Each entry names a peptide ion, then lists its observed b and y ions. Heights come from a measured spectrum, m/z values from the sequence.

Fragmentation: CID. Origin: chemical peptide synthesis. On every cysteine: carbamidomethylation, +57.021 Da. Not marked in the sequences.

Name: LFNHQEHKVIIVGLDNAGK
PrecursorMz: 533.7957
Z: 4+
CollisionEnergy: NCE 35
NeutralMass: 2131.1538
MZ: [195.111, 204.134, 252.624, 256.634, 261.160, 275.171, 309.166, 337.677, 345.510, 375.203, 378.533, 385.185, 387.211, 389.214, 416.228, 443.753, 453.714, 453.923, 455.273, 486.945, 498.288, 500.295, 504.241, 505.953, 512.262, 543.647, 567.296, 581.990, 613.877, 617.325, 620.004, 623.838, 624.674, 643.683, 662.690, 674.347, 680.380, 682.406, 729.914, 758.425, 769.363, 773.415, 810.957, 814.967, 872.481, 879.487, 886.499, 906.422, 929.502, 936.508, 999.583, 1034.517]
ab: [1, 2, 2, 1, 2, 2, 9, 10, 1, 2, 1, 1, 30, 10, 2, 2, 26, 26, 2, 100, 3, 5, 51, 20, 5, 5, 4, 17, 2, 19, 5, 15, 11, 2, 5, 91, 57, 2, 27, 32, 2, 11, 1, 4, 2, 1, 1, 1, 1, 1, 1, 1]
assignment: ["y4++", "y2", "y5++", "b4++", "b2", "y3", "y6++", "y7++", "b8+++", "b3", "b9+++", "b6++", "y8++", "y4", "b10+++", "y9++", "b7++", "b11+++", "y13+++", "b12+++", "y14+++", "y10++", "y5", "b13+++", "b4", "b14+++", "b9++", "b15+++", "y12++", "y6", "b16+++", "b10++", "y17+++", "b17+++", "b18+++", "y7", "b11++", "y13++", "b12++", "b13++", "b6", "y8", "y15++", "b14++", "b15++", "y16++", "y9", "b7", "b16++", "y17++", "y10", "b8"]

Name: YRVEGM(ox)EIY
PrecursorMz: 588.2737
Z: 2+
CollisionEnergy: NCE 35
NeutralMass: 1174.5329
MZ: [182.081, 295.165, 303.156, 320.172, 376.673, 419.240, 424.208, 441.195, 497.737, 548.283, 571.243, 605.304, 628.265, 752.340, 757.307, 856.376, 881.382, 994.466, 1012.477]
ab: [11, 5, 2, 3, 1, 4, 3, 23, 100, 9, 1, 1, 2, 9, 1, 3, 33, 51, 1]
assignment: ["y1", "y2", "b5++", "b2", "b6++", "b3", "y3", "b7++", "b8++", "b4", "y4", "b5", "y5", "b6", "y6", "y7", "b7", "b8", "y8"]

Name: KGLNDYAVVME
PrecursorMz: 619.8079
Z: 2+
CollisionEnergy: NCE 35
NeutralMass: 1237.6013
MZ: [186.124, 279.101, 299.208, 346.174, 378.169, 381.693, 413.251, 431.227, 477.238, 480.761, 528.278, 546.281, 548.275, 691.341, 711.338, 762.378, 826.365, 861.446, 940.408, 960.515, 1053.492, 1091.555, 1110.514]
ab: [1, 36, 1, 1, 16, 1, 1, 2, 4, 39, 2, 65, 2, 2, 1, 5, 1, 42, 1, 100, 1, 21, 1]
assignment: ["b2", "y2", "b3", "b6++", "y3", "b7++", "b4", "b8++", "y4", "b9++", "b5", "b10++", "y5", "b6", "y6", "b7", "y7", "b8", "y8", "b9", "y9", "b10", "y10"]